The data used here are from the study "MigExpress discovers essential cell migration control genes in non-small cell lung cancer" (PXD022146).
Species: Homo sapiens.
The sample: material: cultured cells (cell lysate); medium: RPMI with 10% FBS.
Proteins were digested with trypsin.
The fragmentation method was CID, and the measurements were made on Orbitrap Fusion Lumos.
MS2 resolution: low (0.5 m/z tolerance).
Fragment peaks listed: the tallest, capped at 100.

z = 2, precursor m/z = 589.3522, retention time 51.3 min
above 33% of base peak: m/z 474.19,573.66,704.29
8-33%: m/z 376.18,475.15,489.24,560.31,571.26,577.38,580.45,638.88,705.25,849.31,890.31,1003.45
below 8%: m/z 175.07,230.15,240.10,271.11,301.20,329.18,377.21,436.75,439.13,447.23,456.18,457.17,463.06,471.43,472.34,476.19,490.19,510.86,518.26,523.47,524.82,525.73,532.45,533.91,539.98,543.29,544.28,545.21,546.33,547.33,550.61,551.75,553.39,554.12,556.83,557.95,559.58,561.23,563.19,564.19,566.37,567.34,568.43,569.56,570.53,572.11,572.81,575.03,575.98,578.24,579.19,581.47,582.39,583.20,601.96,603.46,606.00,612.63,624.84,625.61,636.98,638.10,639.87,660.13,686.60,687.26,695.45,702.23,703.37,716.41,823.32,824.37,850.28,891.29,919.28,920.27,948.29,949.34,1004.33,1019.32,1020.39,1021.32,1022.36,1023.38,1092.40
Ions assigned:
175.07 y1 +R
474.19 y3 +WL
702.23 y5 +LD
849.31 y6 +F
329.18 b1 +[+229.1629]-V
704.29 b4 +FLD
890.31 b5 +W
1003.45 b6 +L
457.17 y3-NH3
571.26 b3-H2O
301.20 a1
580.45 prec-H2O 2+
475.15 y3 iso1
705.25 b4 iso1
850.28 y6 iso1
891.29 b5 iso1
1004.33 b6 iso1
Top candidate: [+229.1629]-VFLDWLR
Estimated probability: 85%
Lower-ranked matches: other [15%]
Modifications: a TMT 6/10/11-plex tag on the N-terminus | Precursor mass error: +3.4 ppm | Backbone bonds with an ion: 5 of 6 | Source protein: Nonsense-mediated mRNA decay factor SMG5 (SMG5, Q9UPR3) | Order taken from the database: L3-D4